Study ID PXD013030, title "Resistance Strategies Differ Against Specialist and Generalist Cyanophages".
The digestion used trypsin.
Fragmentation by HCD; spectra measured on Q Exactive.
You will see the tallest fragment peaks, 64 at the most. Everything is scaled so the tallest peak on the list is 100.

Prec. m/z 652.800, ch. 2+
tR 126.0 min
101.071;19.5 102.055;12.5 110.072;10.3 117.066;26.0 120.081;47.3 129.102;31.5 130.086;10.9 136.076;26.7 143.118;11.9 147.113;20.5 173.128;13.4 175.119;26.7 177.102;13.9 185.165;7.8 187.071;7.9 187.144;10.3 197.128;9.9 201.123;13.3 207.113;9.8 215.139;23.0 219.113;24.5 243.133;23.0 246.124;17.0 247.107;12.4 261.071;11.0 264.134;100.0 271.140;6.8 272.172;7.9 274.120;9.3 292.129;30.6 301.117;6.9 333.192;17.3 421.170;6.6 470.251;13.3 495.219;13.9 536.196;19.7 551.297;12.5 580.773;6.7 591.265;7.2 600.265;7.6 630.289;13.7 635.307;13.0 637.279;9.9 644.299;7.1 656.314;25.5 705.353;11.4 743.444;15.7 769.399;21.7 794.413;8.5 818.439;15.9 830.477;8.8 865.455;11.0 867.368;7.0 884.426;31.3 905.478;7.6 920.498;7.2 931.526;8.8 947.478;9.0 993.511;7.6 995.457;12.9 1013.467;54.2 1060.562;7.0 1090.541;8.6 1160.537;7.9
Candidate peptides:
- [+57.0215]-SFEDLGEHWK	80%
Annotated peaks: 147.11 is y1, 333.19 is y2, 470.25 is y3, 656.31 is y5, 769.40 is y6, 884.43 is y7, 1013.47 is y8, 1160.54 is y9, 580.77 is y9++, 292.13 is b2, 421.17 is b3, 536.20 is b4, 129.10 is y1-H2O, 130.09 is y1-NH3, 995.46 is y8-H2O, 274.12 is b2-H2O, 117.07 is a1, 264.13 is a2, 187.07 is internal-GE, 102.06 is imm(E), 110.07 is imm(H), 120.08 is imm(F)